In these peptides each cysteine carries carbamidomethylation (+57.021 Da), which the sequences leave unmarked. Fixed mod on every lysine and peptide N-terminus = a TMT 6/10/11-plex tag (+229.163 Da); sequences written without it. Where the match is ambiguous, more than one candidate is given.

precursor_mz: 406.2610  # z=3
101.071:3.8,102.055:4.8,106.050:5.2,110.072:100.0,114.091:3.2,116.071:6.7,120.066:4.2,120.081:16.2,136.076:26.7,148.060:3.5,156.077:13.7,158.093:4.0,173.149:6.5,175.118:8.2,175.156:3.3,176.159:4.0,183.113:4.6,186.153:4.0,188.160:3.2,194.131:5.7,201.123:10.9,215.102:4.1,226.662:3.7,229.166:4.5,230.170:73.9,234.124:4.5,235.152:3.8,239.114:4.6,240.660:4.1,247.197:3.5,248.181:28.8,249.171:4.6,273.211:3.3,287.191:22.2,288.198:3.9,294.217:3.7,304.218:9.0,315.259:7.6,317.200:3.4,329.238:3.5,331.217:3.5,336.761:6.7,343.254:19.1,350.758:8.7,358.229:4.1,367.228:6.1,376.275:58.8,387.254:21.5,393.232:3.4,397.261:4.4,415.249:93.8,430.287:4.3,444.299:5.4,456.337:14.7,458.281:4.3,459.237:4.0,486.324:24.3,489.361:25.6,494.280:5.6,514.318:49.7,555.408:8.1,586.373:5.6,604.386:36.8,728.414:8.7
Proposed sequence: GQVVDLK
Assignment confidence: high, 99%
Could also be: none
Calculated mass: 1215.7593 Da
Error: +1.6 ppm
Explained intensity: 50%
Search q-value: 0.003
Residues whose order the peaks leave open: none
Ion assignments: 101.07 [immonium Q] | 215.10 [internal-VD] | 230.17 [tag ion] | 287.19 [b1+] | 376.28 [y1+] | 387.25 [a2+] | 415.25 [b2+] | 486.32 [a3+] | 489.36 [y2+] | 514.32 [b3+] | 586.37 [y3-H2O+] | 604.39 [y3+] | 728.41 [b5+]

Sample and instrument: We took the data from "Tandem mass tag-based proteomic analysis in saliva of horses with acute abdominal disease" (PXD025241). Source species: Equus caballus. Conditions of this sample: material: saliva; mixed conditions: acute abdominal disease and healthy horses with pooled internal standard. The digesting enzyme was trypsin. Instrument | Q Exactive Plus.